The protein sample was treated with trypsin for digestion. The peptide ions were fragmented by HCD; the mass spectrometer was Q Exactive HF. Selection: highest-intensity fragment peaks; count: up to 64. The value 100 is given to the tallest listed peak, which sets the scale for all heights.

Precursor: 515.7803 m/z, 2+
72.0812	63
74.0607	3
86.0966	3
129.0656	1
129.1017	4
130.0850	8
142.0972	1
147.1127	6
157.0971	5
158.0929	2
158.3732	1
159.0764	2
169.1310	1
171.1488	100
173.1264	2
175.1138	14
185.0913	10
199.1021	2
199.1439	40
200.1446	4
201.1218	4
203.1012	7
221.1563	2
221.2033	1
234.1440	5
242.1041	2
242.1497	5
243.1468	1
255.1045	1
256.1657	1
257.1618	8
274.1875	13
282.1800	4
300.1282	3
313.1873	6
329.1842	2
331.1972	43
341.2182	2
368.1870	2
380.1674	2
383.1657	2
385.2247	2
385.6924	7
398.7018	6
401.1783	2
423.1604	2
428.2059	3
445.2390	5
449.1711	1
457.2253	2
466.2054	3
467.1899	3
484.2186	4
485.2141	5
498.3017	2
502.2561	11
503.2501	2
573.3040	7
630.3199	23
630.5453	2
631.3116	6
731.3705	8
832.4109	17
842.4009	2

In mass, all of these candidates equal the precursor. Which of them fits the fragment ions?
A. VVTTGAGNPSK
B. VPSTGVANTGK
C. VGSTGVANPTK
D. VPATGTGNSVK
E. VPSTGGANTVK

Candidate A.

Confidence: confident, 99%
Ion assignments:
147.11 y1
234.14 y2
331.20 y3
445.24 y4
502.26 y5
573.30 y6
630.32 y7
731.37 y8
832.41 y9
199.14 b2
129.10 y1-H2O
130.09 y1-NH3
313.19 y3-H2O
428.21 y4-NH3
282.18 b3-H2O
171.15 a2
129.07 GA internal
157.10 PS-CO internal
159.08 TG internal
173.13 VT-CO internal
185.09 PS internal
201.12 VT internal
203.10 TT internal
300.13 GAGN internal
72.08 V immonium
74.06 T immonium